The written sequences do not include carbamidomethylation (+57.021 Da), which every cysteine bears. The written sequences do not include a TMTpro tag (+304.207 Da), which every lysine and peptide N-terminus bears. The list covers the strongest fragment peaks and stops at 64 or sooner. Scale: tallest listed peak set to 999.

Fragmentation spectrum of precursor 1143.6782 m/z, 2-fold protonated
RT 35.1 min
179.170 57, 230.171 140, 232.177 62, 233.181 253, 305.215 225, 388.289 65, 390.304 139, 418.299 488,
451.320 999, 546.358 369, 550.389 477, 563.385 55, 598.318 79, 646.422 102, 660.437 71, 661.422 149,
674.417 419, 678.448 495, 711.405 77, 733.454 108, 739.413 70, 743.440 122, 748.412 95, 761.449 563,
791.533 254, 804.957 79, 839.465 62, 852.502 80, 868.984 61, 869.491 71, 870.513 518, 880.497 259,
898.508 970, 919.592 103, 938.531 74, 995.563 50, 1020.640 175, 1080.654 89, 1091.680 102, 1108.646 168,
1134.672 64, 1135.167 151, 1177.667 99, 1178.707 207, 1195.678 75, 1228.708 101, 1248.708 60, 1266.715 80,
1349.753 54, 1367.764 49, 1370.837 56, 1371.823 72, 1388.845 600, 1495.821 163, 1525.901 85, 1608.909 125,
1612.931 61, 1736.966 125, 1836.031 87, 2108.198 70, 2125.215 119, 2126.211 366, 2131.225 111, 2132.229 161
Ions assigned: y1 = 451.320 | y2 = 550.389 | y3 = 678.448 | y4 = 791.533 | y5 = 919.592 | y6 = 1020.640 | y7 = 1091.680 | y8 = 1178.707 | y10 = 1388.845 | y11 = 1525.901 | y12 = 1612.931 | b1 = 418.299 | b2 = 546.358 | b3 = 674.417 | b4 = 761.449 | b5 = 898.508 | b6 = 995.563 | b7 = 1108.646 | b8 = 1195.678 | b9 = 1266.715 | b10 = 1367.764 | b11 = 1495.821 | b11++ = 748.412 | b12 = 1608.909 | b12++ = 804.957 | b13 = 1736.966 | b13++ = 868.984 | b14 = 1836.031 | y3-H2O = 660.437 | y3-NH3 = 661.422 | y10-H2O = 1370.837 | y10-NH3 = 1371.823 | b4-H2O = 743.440 | b5-H2O = 880.497 | b8-H2O = 1177.667 | b9-H2O = 1248.708 | b10-H2O = 1349.753 | b11-H2O++ = 739.413 | a1 = 390.304 | a3 = 646.422 | a4 = 733.454 | a5 = 870.513 | a7 = 1080.654 | prec-H2O++ = 1134.672 | prec-NH3++ = 1135.167 | int(PLSATQ) = 598.318 | intact tag = 305.215 | b13++ iso1 = 869.491
Candidate peptides:
#1 LQQSHPLSATQIQVK (secure)
Molecular formula: C89[13C]14H174N24[15N]4O29
Calculated monoisotopic mass: 2285.3353 Da
Mass error: +2.9 ppm
Bonds covered: 14 of 14
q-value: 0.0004
From protein: Spectrin alpha chain, non-erythrocytic 1 (SPTAN1, Q13813)
Location: 321-335
Species: Homo sapiens
Neutral mass: 2285.342 Da
Stretches of unproven order: none

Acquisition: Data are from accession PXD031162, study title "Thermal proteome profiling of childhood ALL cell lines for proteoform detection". The sample was taken from Homo sapiens. Sample conditions: material: cells; health: childhood B cell precursor acute lymphoblastic leukemia; extract: soluble protein after heat treatment; fraction: 56. Cleaved with trypsin. The fragmentation method was HCD, and the measurements were made on Q Exactive HF.